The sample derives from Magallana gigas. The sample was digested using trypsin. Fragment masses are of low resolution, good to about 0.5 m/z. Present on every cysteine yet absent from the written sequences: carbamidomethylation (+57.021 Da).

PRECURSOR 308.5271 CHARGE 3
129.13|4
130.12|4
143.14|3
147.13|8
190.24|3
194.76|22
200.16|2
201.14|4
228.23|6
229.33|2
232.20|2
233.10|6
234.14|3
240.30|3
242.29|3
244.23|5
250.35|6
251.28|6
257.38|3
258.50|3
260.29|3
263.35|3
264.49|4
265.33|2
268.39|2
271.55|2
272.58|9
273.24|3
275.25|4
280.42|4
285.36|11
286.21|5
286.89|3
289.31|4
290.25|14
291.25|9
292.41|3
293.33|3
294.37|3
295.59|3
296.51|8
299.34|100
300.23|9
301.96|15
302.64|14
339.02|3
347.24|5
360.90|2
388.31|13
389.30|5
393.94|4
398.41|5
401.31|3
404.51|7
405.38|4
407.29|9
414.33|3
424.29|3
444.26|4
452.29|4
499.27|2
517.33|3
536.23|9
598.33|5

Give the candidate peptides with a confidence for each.
HGLVEIKK
Estimated confidence: 99%

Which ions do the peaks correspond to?
m/z 147.13: y(1)
m/z 194.76: y(3)^2+
m/z 275.25: y(2)
m/z 290.25: b(3)-H2O
m/z 302.64: parent-H2O^3+
m/z 388.31: y(3)
m/z 407.29: b(4)
m/z 517.33: y(4)
m/z 536.23: b(5)